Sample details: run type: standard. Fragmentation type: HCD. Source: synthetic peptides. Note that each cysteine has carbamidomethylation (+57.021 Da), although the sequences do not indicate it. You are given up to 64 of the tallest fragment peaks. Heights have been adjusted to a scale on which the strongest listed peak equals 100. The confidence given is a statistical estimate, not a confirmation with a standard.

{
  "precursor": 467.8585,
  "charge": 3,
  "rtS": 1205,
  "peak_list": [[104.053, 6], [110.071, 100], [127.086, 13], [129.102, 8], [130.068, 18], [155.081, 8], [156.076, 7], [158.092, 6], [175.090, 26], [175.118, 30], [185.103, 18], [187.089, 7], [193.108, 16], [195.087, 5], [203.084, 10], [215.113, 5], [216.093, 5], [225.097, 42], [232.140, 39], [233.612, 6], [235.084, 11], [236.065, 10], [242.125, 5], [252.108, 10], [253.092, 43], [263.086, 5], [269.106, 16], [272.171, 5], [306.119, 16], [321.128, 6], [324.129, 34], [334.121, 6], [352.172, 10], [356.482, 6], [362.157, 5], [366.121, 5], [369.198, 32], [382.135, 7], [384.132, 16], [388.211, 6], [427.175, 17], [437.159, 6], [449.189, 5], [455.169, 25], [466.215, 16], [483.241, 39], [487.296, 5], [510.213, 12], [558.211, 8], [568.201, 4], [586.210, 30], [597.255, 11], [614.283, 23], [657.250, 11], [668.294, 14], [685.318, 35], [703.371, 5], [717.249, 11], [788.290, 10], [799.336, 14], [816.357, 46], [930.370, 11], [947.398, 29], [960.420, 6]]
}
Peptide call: MADHMMAMNHGR (prob. 99%)
Chemical formula: C54H88N20O16S4
Monoisotopic mass: 1400.5570 Da
Error: -2.4 ppm
Explained intensity: 80%
Bond coverage: 10 of 11
Order taken from the database: M1-A2
Matched peaks: 175.118 y1, 232.140 y2, 369.198 y3, 185.103 y3^2, 483.241 y4, 242.125 y4^2, 614.283 y5, 685.318 y6, 816.357 y7, 947.398 y8, 362.157 y9^3, 203.084 b2, 455.169 b4, 586.210 b5, 717.249 b6, 788.290 b7, 158.092 y1-NH3, 215.113 y2-NH3, 352.172 y3-NH3, 466.215 y4-NH3, 233.612 y4-NH3^2, 597.255 y5-NH3, 668.294 y6-NH3, 799.336 y7-NH3, 930.370 y8-NH3, 437.159 b4-H2O, 568.201 b5-H2O, 175.090 a2, 427.175 a4, 558.211 a5, 195.087 internal HG, 225.097 internal DH-CO, 252.108 internal NH, 253.092 internal DH, 263.086 internal MM, 269.106 internal HM, 324.129 internal ADH, 384.132 internal DHM, 104.053 imm M, 110.071 imm H